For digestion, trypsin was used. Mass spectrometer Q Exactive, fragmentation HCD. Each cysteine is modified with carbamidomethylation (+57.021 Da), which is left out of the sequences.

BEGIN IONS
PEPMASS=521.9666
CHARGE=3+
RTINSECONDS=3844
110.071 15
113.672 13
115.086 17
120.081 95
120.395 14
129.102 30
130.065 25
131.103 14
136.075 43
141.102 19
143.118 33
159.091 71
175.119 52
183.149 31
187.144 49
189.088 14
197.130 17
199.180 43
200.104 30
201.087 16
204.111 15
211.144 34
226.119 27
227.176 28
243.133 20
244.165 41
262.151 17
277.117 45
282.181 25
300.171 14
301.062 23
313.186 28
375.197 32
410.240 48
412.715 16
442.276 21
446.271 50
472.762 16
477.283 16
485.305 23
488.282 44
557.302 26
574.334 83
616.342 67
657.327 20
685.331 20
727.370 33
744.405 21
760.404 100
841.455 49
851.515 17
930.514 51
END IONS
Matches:
1) PLAQLISPQQLAER (0.99)
Mods: none
Formula: C69H118N20O21
Calculated mass: 1562.8780 Da
Intensity explained: 28%
Backbone bonds with an ion: 9 of 13
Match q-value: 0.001
Marked peaks: y5 at 616.342, y1 at 175.119, y7 at 841.455, b4 at 410.240, y4 at 488.282, b2 at 211.144, y6-NH3 at 727.370, y3 at 375.197, a2 at 183.149, int LAQ at 313.186, b3 at 282.181, y6 at 744.405, y7-NH3^2 at 412.715